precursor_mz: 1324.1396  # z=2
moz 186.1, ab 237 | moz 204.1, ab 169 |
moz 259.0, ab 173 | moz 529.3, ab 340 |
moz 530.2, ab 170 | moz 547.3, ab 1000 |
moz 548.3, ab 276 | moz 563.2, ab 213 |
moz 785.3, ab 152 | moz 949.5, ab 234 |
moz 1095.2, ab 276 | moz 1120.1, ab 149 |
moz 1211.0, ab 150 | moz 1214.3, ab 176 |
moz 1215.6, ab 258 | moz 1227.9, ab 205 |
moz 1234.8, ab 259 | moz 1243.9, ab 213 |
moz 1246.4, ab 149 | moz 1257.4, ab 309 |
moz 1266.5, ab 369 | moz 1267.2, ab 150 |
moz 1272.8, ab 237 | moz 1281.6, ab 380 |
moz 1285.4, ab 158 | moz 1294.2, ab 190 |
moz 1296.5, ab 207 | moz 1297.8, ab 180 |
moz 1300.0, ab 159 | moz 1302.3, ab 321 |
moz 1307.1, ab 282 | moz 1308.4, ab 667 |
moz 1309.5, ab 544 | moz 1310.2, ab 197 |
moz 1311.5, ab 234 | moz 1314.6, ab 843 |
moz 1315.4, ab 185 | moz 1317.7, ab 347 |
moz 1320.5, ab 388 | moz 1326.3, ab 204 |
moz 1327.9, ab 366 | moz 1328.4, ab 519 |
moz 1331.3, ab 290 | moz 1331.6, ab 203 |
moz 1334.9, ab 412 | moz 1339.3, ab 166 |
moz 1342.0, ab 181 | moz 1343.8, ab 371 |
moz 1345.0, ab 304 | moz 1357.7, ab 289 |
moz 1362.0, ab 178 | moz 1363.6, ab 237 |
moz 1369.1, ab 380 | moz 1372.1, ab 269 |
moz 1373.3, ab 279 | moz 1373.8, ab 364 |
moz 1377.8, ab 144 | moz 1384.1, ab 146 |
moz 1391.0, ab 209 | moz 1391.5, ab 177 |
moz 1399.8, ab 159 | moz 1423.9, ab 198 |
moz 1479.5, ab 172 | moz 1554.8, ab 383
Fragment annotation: y_9 949.5 | y_24++ 1266.5 | y_12-NH3 1215.6 | b_12-NH3 1285.4
Proposed peptide: DSWQEIADTGAQIVAISNDGPFANK
Conf.: 60%
Precursor neutral mass: 2646.265 Da

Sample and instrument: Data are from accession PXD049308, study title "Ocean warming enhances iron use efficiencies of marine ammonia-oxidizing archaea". This sample is of Nitrosopumilus maritimus SCM1 origin. Experimental condition: strain: SCM1; material: whole cells; medium: trace metal clean medium with 1 mM ammonia. Peptides were produced with trypsin as the protease. These spectra were measured on Orbitrap Fusion. Low-resolution MS/MS; allow 0.5 m/z on fragment masses.